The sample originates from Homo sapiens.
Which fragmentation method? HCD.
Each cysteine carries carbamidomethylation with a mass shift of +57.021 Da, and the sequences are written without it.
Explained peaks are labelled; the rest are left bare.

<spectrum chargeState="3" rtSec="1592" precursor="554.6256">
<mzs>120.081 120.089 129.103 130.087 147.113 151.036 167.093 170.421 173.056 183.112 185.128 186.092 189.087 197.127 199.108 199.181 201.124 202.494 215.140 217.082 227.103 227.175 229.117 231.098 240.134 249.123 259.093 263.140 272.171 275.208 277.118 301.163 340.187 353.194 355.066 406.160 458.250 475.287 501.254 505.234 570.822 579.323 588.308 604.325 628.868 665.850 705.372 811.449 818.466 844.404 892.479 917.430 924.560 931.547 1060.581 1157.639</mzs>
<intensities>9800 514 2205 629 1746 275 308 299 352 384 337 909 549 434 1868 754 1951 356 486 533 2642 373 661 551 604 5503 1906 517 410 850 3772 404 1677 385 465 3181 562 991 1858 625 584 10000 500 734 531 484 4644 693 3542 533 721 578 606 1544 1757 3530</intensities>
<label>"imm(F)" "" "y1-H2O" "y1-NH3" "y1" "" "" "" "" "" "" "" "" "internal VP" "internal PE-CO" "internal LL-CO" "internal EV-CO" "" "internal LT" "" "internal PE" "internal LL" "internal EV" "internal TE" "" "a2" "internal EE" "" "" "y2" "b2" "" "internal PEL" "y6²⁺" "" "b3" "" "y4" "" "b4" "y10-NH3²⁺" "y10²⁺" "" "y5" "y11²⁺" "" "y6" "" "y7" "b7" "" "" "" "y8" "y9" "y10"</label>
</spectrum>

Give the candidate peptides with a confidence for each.
FEEVPELLTEAEKK [confident, 99%]

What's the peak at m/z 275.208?
Peak m/z 275.208 -> y2: the last 2 residues (KK), charge 1+.

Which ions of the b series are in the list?
b2, b3, b4 and b7.

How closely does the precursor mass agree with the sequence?
Calculation gives m/z 554.6259, hence an error of -0.6 ppm.

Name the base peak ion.
The signal at m/z 579.323 corresponds to y10²⁺, namely the last 10 residues (PELLTEAEKK), charge 2+.